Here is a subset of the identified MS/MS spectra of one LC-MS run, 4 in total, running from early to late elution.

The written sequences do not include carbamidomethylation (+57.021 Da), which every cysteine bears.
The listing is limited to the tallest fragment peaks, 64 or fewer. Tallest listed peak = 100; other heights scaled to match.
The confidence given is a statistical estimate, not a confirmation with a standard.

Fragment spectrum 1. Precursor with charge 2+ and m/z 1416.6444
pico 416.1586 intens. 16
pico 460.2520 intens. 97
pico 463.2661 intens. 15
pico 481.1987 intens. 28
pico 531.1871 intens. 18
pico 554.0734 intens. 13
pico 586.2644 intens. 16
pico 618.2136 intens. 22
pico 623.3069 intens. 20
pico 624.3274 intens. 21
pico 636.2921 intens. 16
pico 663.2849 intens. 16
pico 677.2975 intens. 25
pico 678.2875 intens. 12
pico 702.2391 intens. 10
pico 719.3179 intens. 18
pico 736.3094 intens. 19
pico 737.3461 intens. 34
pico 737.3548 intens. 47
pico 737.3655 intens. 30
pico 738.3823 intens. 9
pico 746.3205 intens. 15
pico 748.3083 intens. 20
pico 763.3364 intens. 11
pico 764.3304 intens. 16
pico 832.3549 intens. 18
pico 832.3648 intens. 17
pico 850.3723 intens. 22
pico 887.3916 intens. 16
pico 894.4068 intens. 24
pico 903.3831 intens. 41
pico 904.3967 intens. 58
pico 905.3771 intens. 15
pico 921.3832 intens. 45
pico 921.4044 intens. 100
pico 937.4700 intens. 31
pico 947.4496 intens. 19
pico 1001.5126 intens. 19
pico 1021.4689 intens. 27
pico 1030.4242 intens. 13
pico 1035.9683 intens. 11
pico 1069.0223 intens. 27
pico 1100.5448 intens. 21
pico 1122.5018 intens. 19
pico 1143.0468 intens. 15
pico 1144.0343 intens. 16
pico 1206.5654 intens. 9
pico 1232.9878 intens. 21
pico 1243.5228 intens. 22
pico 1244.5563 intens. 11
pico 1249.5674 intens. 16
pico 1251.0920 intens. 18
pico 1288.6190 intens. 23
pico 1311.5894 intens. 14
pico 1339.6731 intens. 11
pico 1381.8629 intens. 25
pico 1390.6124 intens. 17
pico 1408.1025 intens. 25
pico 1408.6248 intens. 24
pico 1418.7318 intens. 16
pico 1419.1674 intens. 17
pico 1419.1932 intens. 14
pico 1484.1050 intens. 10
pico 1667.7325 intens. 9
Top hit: SDMSQLTSAPFYDTSTYTVNYPSTR, probability 90%
From protein: Uncharacterized protein (NEF87_001679, A0ABY6HS53) | Protein's organism: Candidatus Lokiarchaeum | Observed mass: 2831.274 Da
Peak annotations:
pico 416.1586 intens. 16 (?)
pico 460.2520 intens. 97 (y(4))
pico 463.2661 intens. 15 (?)
pico 481.1987 intens. 28 (?)
pico 531.1871 intens. 18 (b(5)-H2O)
pico 554.0734 intens. 13 (?)
pico 586.2644 intens. 16 (?)
pico 618.2136 intens. 22 (?)
pico 623.3069 intens. 20 (y(5))
pico 624.3274 intens. 21 (?)
pico 636.2921 intens. 16 (?)
pico 663.2849 intens. 16 (?)
pico 677.2975 intens. 25 (?)
pico 678.2875 intens. 12 (?)
pico 702.2391 intens. 10 (?)
pico 719.3179 intens. 18 (?)
pico 736.3094 intens. 19 (?)
pico 737.3461 intens. 34 (?)
pico 737.3548 intens. 47 (y(6))
pico 737.3655 intens. 30 (?)
pico 738.3823 intens. 9 (?)
pico 746.3205 intens. 15 (?)
pico 748.3083 intens. 20 (?)
pico 763.3364 intens. 11 (b(7))
pico 764.3304 intens. 16 (?)
pico 832.3549 intens. 18 (b(8)-H2O)
pico 832.3648 intens. 17 (?)
pico 850.3723 intens. 22 (b(8))
pico 887.3916 intens. 16 (?)
pico 894.4068 intens. 24 (?)
pico 903.3831 intens. 41 (b(9)-H2O)
pico 904.3967 intens. 58 (?)
pico 905.3771 intens. 15 (?)
pico 921.3832 intens. 45 (?)
pico 921.4044 intens. 100 (b(9))
pico 937.4700 intens. 31 (y(8))
pico 947.4496 intens. 19 (y(16)-H2O^2+)
pico 1001.5126 intens. 19 (?)
pico 1021.4689 intens. 27 (?)
pico 1030.4242 intens. 13 (?)
pico 1035.9683 intens. 11 (?)
pico 1069.0223 intens. 27 (?)
pico 1100.5448 intens. 21 (y(9))
pico 1122.5018 intens. 19 (?)
pico 1143.0468 intens. 15 (?)
pico 1144.0343 intens. 16 (?)
pico 1206.5654 intens. 9 (y(21)^2+)
pico 1232.9878 intens. 21 (?)
pico 1243.5228 intens. 22 (?)
pico 1244.5563 intens. 11 (?)
pico 1249.5674 intens. 16 (?)
pico 1251.0920 intens. 18 (?)
pico 1288.6190 intens. 23 (y(11))
pico 1311.5894 intens. 14 (?)
pico 1339.6731 intens. 11 (?)
pico 1381.8629 intens. 25 (?)
pico 1390.6124 intens. 17 (?)
pico 1408.1025 intens. 25 (parent-NH3^2+)
pico 1408.6248 intens. 24 (?)
pico 1418.7318 intens. 16 (?)
pico 1419.1674 intens. 17 (?)
pico 1419.1932 intens. 14 (?)
pico 1484.1050 intens. 10 (?)
pico 1667.7325 intens. 9 (y(14))

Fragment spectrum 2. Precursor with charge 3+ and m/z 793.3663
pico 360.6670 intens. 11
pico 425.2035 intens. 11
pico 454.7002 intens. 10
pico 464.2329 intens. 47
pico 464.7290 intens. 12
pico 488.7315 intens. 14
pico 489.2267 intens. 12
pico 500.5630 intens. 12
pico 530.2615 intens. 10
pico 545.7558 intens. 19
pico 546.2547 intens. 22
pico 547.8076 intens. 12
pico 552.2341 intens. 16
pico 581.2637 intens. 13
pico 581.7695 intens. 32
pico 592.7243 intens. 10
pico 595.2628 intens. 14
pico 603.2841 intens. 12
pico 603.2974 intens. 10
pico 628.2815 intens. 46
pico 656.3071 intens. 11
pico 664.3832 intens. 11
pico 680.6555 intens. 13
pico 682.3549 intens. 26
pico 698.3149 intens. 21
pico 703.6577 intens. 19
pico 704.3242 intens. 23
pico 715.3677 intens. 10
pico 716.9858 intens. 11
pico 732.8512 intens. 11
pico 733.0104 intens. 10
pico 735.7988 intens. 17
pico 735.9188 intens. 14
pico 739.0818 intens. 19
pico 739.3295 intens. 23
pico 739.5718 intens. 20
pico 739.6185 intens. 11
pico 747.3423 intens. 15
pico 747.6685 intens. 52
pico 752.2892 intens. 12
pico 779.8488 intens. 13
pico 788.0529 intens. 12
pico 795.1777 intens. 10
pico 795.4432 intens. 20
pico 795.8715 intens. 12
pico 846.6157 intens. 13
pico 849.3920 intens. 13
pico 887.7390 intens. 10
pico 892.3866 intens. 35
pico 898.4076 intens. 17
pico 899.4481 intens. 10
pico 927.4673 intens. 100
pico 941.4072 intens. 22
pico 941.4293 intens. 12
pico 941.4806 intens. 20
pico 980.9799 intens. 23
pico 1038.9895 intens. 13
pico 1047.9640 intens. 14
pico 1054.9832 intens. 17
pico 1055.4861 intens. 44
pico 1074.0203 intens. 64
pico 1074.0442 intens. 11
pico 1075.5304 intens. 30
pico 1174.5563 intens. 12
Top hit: CAGEYFKPEDSGELLVWYSK, probability 90%
From protein: VWFA domain-containing protein (NEF87_004186, A0ABY6HX00) | Protein's organism: Candidatus Lokiarchaeum | Observed mass: 2377.077 Da
Peak annotations:
pico 360.6670 intens. 11 (?)
pico 425.2035 intens. 11 (?)
pico 454.7002 intens. 10 (?)
pico 464.2329 intens. 47 (?)
pico 464.7290 intens. 12 (?)
pico 488.7315 intens. 14 (?)
pico 489.2267 intens. 12 (?)
pico 500.5630 intens. 12 (?)
pico 530.2615 intens. 10 (?)
pico 545.7558 intens. 19 (?)
pico 546.2547 intens. 22 (?)
pico 547.8076 intens. 12 (y(9)^2+)
pico 552.2341 intens. 16 (?)
pico 581.2637 intens. 13 (?)
pico 581.7695 intens. 32 (?)
pico 592.7243 intens. 10 (?)
pico 595.2628 intens. 14 (?)
pico 603.2841 intens. 12 (?)
pico 603.2974 intens. 10 (?)
pico 628.2815 intens. 46 (?)
pico 656.3071 intens. 11 (?)
pico 664.3832 intens. 11 (?)
pico 680.6555 intens. 13 (?)
pico 682.3549 intens. 26 (y(5))
pico 698.3149 intens. 21 (?)
pico 703.6577 intens. 19 (?)
pico 704.3242 intens. 23 (?)
pico 715.3677 intens. 10 (?)
pico 716.9858 intens. 11 (?)
pico 732.8512 intens. 11 (?)
pico 733.0104 intens. 10 (?)
pico 735.7988 intens. 17 (b(13)^2+)
pico 735.9188 intens. 14 (?)
pico 739.0818 intens. 19 (?)
pico 739.3295 intens. 23 (?)
pico 739.5718 intens. 20 (?)
pico 739.6185 intens. 11 (?)
pico 747.3423 intens. 15 (?)
pico 747.6685 intens. 52 (?)
pico 752.2892 intens. 12 (?)
pico 779.8488 intens. 13 (?)
pico 788.0529 intens. 12 (?)
pico 795.1777 intens. 10 (?)
pico 795.4432 intens. 20 (y(6))
pico 795.8715 intens. 12 (?)
pico 846.6157 intens. 13 (?)
pico 849.3920 intens. 13 (?)
pico 887.7390 intens. 10 (?)
pico 892.3866 intens. 35 (?)
pico 898.4076 intens. 17 (b(16)^2+)
pico 899.4481 intens. 10 (y(15)^2+)
pico 927.4673 intens. 100 (?)
pico 941.4072 intens. 22 (?)
pico 941.4293 intens. 12 (?)
pico 941.4806 intens. 20 (?)
pico 980.9799 intens. 23 (y(16)^2+)
pico 1038.9895 intens. 13 (?)
pico 1047.9640 intens. 14 (?)
pico 1054.9832 intens. 17 (?)
pico 1055.4861 intens. 44 (?)
pico 1074.0203 intens. 64 (y(18)^2+)
pico 1074.0442 intens. 11 (?)
pico 1075.5304 intens. 30 (?)
pico 1174.5563 intens. 12 (?)

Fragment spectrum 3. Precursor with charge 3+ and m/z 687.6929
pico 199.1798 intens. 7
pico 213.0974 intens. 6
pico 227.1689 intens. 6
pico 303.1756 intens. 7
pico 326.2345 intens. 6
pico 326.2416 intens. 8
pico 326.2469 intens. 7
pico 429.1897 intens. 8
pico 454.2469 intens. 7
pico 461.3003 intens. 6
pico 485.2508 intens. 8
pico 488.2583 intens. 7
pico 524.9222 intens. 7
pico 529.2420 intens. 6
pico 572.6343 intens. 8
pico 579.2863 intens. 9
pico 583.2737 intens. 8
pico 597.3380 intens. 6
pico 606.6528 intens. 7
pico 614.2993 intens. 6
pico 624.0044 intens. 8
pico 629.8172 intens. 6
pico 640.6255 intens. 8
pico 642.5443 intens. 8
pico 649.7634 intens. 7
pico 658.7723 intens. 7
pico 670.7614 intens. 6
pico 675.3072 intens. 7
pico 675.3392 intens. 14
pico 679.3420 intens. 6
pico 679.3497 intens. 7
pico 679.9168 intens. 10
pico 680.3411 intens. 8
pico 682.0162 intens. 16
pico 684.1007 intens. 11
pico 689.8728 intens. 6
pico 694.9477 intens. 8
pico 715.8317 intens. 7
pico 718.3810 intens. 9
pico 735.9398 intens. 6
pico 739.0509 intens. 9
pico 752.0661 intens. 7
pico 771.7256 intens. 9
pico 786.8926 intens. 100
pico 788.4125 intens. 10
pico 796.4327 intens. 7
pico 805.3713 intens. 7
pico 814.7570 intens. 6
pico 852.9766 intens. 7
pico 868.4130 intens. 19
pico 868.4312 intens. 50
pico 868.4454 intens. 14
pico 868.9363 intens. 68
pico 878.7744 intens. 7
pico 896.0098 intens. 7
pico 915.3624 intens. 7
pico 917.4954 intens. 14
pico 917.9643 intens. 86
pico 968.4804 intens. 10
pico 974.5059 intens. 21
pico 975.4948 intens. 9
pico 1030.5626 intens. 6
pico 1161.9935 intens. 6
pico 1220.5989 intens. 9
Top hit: ILVYPWAHLSNYLSQEK, probability 90%
From protein: threonine--tRNA ligase (NEF87_001418, A0ABY6HNP2) | Protein's organism: Candidatus Lokiarchaeum | Observed mass: 2060.057 Da
Peak annotations:
pico 199.1798 intens. 7 (a(2))
pico 213.0974 intens. 6 (?)
pico 227.1689 intens. 6 (?)
pico 303.1756 intens. 7 (?)
pico 326.2345 intens. 6 (?)
pico 326.2416 intens. 8 (b(3))
pico 326.2469 intens. 7 (?)
pico 429.1897 intens. 8 (?)
pico 454.2469 intens. 7 (?)
pico 461.3003 intens. 6 (?)
pico 485.2508 intens. 8 (?)
pico 488.2583 intens. 7 (?)
pico 524.9222 intens. 7 (?)
pico 529.2420 intens. 6 (?)
pico 572.6343 intens. 8 (?)
pico 579.2863 intens. 9 (y(14)^3+)
pico 583.2737 intens. 8 (?)
pico 597.3380 intens. 6 (?)
pico 606.6528 intens. 7 (?)
pico 614.2993 intens. 6 (?)
pico 624.0044 intens. 8 (?)
pico 629.8172 intens. 6 (?)
pico 640.6255 intens. 8 (?)
pico 642.5443 intens. 8 (?)
pico 649.7634 intens. 7 (?)
pico 658.7723 intens. 7 (?)
pico 670.7614 intens. 6 (?)
pico 675.3072 intens. 7 (?)
pico 675.3392 intens. 14 (?)
pico 679.3420 intens. 6 (?)
pico 679.3497 intens. 7 (?)
pico 679.9168 intens. 10 (?)
pico 680.3411 intens. 8 (?)
pico 682.0162 intens. 16 (parent-NH3^3+)
pico 684.1007 intens. 11 (?)
pico 689.8728 intens. 6 (?)
pico 694.9477 intens. 8 (?)
pico 715.8317 intens. 7 (?)
pico 718.3810 intens. 9 (?)
pico 735.9398 intens. 6 (?)
pico 739.0509 intens. 9 (?)
pico 752.0661 intens. 7 (?)
pico 771.7256 intens. 9 (?)
pico 786.8926 intens. 100 (y(13)^2+)
pico 788.4125 intens. 10 (?)
pico 796.4327 intens. 7 (?)
pico 805.3713 intens. 7 (?)
pico 814.7570 intens. 6 (?)
pico 852.9766 intens. 7 (?)
pico 868.4130 intens. 19 (?)
pico 868.4312 intens. 50 (y(14)^2+)
pico 868.4454 intens. 14 (?)
pico 868.9363 intens. 68 (y(14)^2+ isotope)
pico 878.7744 intens. 7 (?)
pico 896.0098 intens. 7 (?)
pico 915.3624 intens. 7 (?)
pico 917.4954 intens. 14 (?)
pico 917.9643 intens. 86 (y(15)^2+)
pico 968.4804 intens. 10 (y(8))
pico 974.5059 intens. 21 (y(16)^2+)
pico 975.4948 intens. 9 (?)
pico 1030.5626 intens. 6 (?)
pico 1161.9935 intens. 6 (?)
pico 1220.5989 intens. 9 (?)

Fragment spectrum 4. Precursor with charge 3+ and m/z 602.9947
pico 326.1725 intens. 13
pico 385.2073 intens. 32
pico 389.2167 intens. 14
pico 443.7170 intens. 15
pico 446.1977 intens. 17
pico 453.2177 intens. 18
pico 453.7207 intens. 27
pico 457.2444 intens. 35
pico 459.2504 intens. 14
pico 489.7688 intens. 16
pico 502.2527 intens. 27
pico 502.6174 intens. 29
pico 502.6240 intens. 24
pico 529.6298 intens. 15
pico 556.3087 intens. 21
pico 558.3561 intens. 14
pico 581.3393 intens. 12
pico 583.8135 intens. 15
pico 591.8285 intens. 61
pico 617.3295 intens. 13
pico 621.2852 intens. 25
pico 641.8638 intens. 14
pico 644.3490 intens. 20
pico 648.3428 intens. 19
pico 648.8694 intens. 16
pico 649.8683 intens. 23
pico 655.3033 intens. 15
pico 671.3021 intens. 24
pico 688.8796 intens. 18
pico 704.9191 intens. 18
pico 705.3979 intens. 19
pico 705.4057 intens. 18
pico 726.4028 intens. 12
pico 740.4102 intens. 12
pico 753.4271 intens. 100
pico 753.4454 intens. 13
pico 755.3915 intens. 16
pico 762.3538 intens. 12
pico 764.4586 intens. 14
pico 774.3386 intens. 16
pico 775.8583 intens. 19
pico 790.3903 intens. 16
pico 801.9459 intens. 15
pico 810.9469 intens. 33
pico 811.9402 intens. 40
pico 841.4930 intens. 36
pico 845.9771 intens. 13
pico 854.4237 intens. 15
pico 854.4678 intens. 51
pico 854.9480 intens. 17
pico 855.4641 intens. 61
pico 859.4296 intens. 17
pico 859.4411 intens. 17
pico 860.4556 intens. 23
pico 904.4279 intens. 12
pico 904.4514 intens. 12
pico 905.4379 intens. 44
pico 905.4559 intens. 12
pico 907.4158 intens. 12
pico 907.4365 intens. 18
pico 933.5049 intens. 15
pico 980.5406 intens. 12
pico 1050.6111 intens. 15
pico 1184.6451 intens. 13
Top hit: VSDPIIFGHVVSVYFK, probability 99%
From protein: Isocitrate dehydrogenase (NADP(+)) (NEF87_000071, A0ABY6HMJ4) | Protein's organism: Candidatus Lokiarchaeum | Observed mass: 1805.962 Da
Peak annotations:
pico 326.1725 intens. 13 (DPI internal)
pico 385.2073 intens. 32 (?)
pico 389.2167 intens. 14 (?)
pico 443.7170 intens. 15 (?)
pico 446.1977 intens. 17 (?)
pico 453.2177 intens. 18 (?)
pico 453.7207 intens. 27 (?)
pico 457.2444 intens. 35 (y(3))
pico 459.2504 intens. 14 (?)
pico 489.7688 intens. 16 (y(8)^2+)
pico 502.2527 intens. 27 (?)
pico 502.6174 intens. 29 (?)
pico 502.6240 intens. 24 (y(13)^3+)
pico 529.6298 intens. 15 (?)
pico 556.3087 intens. 21 (y(4))
pico 558.3561 intens. 14 (?)
pico 581.3393 intens. 12 (?)
pico 583.8135 intens. 15 (?)
pico 591.8285 intens. 61 (y(10)^2+)
pico 617.3295 intens. 13 (b(12)-H2O^2+)
pico 621.2852 intens. 25 (?)
pico 641.8638 intens. 14 (?)
pico 644.3490 intens. 20 (?)
pico 648.3428 intens. 19 (?)
pico 648.8694 intens. 16 (?)
pico 649.8683 intens. 23 (?)
pico 655.3033 intens. 15 (?)
pico 671.3021 intens. 24 (?)
pico 688.8796 intens. 18 (?)
pico 704.9191 intens. 18 (?)
pico 705.3979 intens. 19 (?)
pico 705.4057 intens. 18 (?)
pico 726.4028 intens. 12 (?)
pico 740.4102 intens. 12 (?)
pico 753.4271 intens. 100 (y(13)^2+)
pico 753.4454 intens. 13 (?)
pico 755.3915 intens. 16 (?)
pico 762.3538 intens. 12 (?)
pico 764.4586 intens. 14 (?)
pico 774.3386 intens. 16 (?)
pico 775.8583 intens. 19 (?)
pico 790.3903 intens. 16 (?)
pico 801.9459 intens. 15 (y(14)-H2O^2+)
pico 810.9469 intens. 33 (y(14)^2+)
pico 811.9402 intens. 40 (?)
pico 841.4930 intens. 36 (y(7))
pico 845.9771 intens. 13 (?)
pico 854.4237 intens. 15 (?)
pico 854.4678 intens. 51 (y(15)^2+)
pico 854.9480 intens. 17 (?)
pico 855.4641 intens. 61 (?)
pico 859.4296 intens. 17 (?)
pico 859.4411 intens. 17 (?)
pico 860.4556 intens. 23 (?)
pico 904.4279 intens. 12 (?)
pico 904.4514 intens. 12 (?)
pico 905.4379 intens. 44 (?)
pico 905.4559 intens. 12 (?)
pico 907.4158 intens. 12 (?)
pico 907.4365 intens. 18 (?)
pico 933.5049 intens. 15 (?)
pico 980.5406 intens. 12 (?)
pico 1050.6111 intens. 15 (?)
pico 1184.6451 intens. 13 (?)

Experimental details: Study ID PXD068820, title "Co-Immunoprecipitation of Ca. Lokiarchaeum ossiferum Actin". Biological source: Candidatus Lokiarchaeum ossiferum. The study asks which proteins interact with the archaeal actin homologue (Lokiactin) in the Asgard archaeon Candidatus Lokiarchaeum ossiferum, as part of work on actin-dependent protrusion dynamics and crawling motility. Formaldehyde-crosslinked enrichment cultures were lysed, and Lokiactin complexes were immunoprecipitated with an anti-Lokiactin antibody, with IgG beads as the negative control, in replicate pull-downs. The sample: material: formaldehyde-crosslinked cell lysate; treatment: anti-Lokiactin antibody pull-down; extract: immunoprecipitation, on-bead digest. Digestion protease: trypsin. The instrument used was timsTOF HT.